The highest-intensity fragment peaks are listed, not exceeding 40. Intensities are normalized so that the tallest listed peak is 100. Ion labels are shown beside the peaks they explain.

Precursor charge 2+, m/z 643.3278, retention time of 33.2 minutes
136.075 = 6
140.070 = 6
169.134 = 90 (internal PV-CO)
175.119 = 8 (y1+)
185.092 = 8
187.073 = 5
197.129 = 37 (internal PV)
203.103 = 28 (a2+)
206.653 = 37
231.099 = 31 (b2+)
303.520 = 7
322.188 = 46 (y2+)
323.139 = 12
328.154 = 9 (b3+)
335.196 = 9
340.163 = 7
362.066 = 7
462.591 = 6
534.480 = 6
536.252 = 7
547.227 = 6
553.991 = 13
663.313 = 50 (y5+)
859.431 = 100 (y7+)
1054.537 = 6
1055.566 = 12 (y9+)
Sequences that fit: {"TEPVPVPEDFR": "99%"}
Mods: none
Elemental formula: C58H88N14O19
Monoisotopic mass: 1284.6350 Da
Precursor mass error: +4.7 ppm
Intensity explained: 73%
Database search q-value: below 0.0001
Stretches of unproven order: T1-E2, P5-V6, P7-D9

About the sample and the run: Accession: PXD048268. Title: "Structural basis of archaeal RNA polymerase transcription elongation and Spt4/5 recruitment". Source species: Pyrococcus furiosus. Recorded for this sample: material: His-tag affinity eluate from cell lysate; genotype: His-tagged rpoD (RNA polymerase subunit D); treatment: pulldown bait: His-tagged RNA polymerase; time: 12 hours growth; medium: half-strength SME with yeast extract, peptone, pyruvate; setting: 95 °C, anaerobic. Digestion enzyme: trypsin. MS/MS acquired on Q Exactive HF.